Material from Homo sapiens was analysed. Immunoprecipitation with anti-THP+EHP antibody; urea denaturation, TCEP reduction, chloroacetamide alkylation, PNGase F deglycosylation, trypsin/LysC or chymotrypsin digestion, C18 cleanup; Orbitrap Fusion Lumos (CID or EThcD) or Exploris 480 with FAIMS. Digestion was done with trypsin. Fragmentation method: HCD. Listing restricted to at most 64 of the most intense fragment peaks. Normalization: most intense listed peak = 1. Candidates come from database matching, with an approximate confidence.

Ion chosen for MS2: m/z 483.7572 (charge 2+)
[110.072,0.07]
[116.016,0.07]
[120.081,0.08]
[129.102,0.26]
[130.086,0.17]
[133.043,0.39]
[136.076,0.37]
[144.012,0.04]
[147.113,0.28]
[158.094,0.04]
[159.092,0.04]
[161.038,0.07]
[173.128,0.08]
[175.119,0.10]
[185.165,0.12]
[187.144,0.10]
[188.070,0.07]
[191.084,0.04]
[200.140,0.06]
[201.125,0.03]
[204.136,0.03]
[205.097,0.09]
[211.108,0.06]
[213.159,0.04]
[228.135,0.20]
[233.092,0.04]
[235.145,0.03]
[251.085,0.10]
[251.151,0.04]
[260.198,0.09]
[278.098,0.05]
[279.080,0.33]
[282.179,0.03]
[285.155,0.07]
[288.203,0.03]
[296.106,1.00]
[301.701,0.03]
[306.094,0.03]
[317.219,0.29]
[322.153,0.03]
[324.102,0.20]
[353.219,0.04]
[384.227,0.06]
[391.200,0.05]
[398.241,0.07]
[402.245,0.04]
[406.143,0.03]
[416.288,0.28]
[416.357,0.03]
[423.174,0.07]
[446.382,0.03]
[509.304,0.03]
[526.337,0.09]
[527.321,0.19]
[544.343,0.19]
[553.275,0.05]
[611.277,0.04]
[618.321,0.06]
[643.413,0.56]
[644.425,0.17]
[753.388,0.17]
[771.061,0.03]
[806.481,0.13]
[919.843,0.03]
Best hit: C(cam)YVQVGLK - 0.99
Formula: C43H71N11O12S; Calculated monoisotopic mass: 965.5004 Da; Precursor mass error: -0.6 ppm; Share of listed intensity explained: 65%; Backbone bonds with an ion: 7 of 7; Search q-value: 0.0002; Protein match: Urokinase-type plasminogen activator (PLAU, P00749); Observed mass: 965.500 Da
Annotated peaks:
  129.10 y(1)-H2O
  130.09 y(1)-NH3
  133.04 a(1)
  136.08 imm. Y
  147.11 y(1)
  200.14 int. VQ-CO
  228.14 int. VQ
  260.20 y(2)
  285.16 int. QVG
  296.11 a(2)
  306.09 b(2)-H2O
  317.22 y(3)
  324.10 b(2)
  384.23 int. VQVG
  391.20 int. YVQ
  398.24 int. QVGL
  416.29 y(4)
  423.17 b(3)
  527.32 y(5)-NH3
  544.34 y(5)
  643.41 y(6)
  806.48 y(7)